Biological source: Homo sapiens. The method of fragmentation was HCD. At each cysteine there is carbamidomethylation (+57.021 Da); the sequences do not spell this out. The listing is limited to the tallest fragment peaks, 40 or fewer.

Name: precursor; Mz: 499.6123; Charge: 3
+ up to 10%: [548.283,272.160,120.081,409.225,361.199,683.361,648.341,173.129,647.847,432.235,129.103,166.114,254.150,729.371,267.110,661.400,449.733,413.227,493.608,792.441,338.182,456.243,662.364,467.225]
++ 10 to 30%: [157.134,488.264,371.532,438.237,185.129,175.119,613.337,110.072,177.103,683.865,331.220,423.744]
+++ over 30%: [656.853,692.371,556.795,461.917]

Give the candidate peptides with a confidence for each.
IASLHELATTERR (firm, 99%)

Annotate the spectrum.
immonium H 110.072, a(2) 157.134, y(2)^2 166.114, y(1) 175.119, b(2) 185.129, b(3)-H2O 254.150, int HE 267.110, b(3) 272.160, y(2) 331.220, int SLH 338.182, y(10)^3 409.225, y(7)^2 423.744, y(11)^3 438.237, y(12)^3 461.917, int SLHE 467.225, y(8)^2 488.264, prec-H2O^3 493.608, y(9)-NH3^2 548.283, y(9)^2 556.795, y(10)^2 613.337, y(11)-H2O^2 647.847, y(11)-NH3^2 648.341, y(11)^2 656.853, y(5) 662.364, y(12)-H2O^2 683.361, y(12)-NH3^2 683.865, y(12)^2 692.371